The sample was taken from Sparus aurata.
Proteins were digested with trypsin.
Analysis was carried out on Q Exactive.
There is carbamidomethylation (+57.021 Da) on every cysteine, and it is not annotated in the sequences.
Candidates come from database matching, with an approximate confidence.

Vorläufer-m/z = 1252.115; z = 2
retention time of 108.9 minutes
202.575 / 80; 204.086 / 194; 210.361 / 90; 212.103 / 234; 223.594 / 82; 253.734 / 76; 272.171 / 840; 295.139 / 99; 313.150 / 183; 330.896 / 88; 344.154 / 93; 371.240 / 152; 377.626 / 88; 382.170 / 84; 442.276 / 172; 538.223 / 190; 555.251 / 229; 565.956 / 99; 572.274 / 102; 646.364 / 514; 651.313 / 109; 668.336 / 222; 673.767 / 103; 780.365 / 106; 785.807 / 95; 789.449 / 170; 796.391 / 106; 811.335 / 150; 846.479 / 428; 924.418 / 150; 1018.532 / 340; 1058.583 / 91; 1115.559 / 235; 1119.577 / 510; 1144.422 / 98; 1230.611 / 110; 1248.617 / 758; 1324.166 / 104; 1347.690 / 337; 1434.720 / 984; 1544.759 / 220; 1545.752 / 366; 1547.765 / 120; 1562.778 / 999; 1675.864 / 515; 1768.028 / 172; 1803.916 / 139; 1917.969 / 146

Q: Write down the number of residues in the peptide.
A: A total of 23 residues.

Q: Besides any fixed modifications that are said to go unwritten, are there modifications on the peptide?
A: The answer is no.

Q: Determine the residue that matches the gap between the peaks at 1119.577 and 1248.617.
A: Difference 129.040, in line with glutamate (E) (residue mass 129.043).

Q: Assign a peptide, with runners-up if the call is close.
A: WSPNTNQIQSVETGDTVGFAVPR (prob. 0.99)

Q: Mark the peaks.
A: 212.103 -> internal PN | 272.171 -> y2+ | 295.139 -> internal PNT-H2O | 313.150 -> internal PNT | 344.154 -> internal TNQ | 371.240 -> y3+ | 442.276 -> y4+ | 555.251 -> internal PNTNQ | 646.364 -> y6+ | 668.336 -> internal PNTNQI | 811.335 -> b7-NH3+ | 846.479 -> y8+ | 924.418 -> b8-NH3+ | 1018.532 -> y10+ | 1115.559 -> y21++ | 1119.577 -> y11+ | 1230.611 -> y12-H2O+ | 1248.617 -> y12+ | 1347.690 -> y13+ | 1434.720 -> y14+ | 1544.759 -> y15-H2O+ | 1545.752 -> y15-NH3+ | 1562.778 -> y15+ | 1675.864 -> y16+ | 1803.916 -> y17+ | 1917.969 -> y18+

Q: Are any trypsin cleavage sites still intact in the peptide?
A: None.

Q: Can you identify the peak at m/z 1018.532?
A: m/z 1018.532 is y10+: the last 10 residues (GDTVGFAVPR), charge 1+.

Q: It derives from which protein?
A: Regucalcin (RGN, A0A671YSJ5), residues 44 to 66.

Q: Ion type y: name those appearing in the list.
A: y2, y3, y4, y6, y8, y10, y11, y12, y13, y14, y15, y16, y17, y18 and y21.